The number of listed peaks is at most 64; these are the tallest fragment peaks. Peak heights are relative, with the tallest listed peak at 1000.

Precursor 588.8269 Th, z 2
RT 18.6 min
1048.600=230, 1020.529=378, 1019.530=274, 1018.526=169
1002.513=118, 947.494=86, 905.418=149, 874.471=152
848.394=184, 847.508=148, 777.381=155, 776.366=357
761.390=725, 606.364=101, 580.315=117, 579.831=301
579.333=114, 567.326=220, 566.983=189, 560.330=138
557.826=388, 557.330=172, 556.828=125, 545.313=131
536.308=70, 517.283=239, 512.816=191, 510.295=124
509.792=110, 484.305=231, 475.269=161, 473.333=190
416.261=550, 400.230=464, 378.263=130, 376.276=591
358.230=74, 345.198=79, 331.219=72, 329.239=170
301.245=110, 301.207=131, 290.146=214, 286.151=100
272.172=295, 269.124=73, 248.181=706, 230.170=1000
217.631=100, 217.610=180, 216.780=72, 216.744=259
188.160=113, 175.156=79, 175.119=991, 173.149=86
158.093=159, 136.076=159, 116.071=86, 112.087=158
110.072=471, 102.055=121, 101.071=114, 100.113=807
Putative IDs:
1) (tmt)-VSETDIQR (prob. 95%)
Modified residues: a TMT 6/10/11-plex tag on the N-terminus
Formula: C46[13C]4H86N13[15N]O18
Bond coverage: 5 of 7
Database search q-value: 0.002
Protein match: Neuroendocrine protein 7B2 (Scg5, P27682)
Protein positions: 33-40
Neutral mass: 1175.639 Da
Peak identities:
- 101.071: Q immonium
- 102.055: E immonium
- 112.087: R-NH3 immonium
- 158.093: y1-NH3
- 175.119: y1
- 230.170: cleaved tag
- 286.151: y2-NH3
- 301.245: a1
- 329.239: b1
- 416.261: y3
- 545.313: b3
- 580.315: p-NH3++
- 761.390: b5
- 874.471: b6

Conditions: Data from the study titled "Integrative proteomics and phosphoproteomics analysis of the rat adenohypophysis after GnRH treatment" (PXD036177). Sample source (organism): Rattus norvegicus. The study asks how gonadotropin-releasing hormone (GnRH) stimulation changes protein abundance and protein phosphorylation in the rat adenohypophysis, in relation to FSH synthesis and secretion. Male rats received a GnRH analog (gonadorelin) or served as negative controls, three pooled replicates per group. Samples were TMT-labelled, combined, fractionated by high-pH HPLC and analysed for the proteome and an IMAC-enriched phosphoproteome. Sample details: material: adenohypophysis; multiplexed conditions: negative control and GnRH (gonadorelin) treated. The peptides come from proteins digested with trypsin. How were the spectra acquired? On Q Exactive HF, using HCD.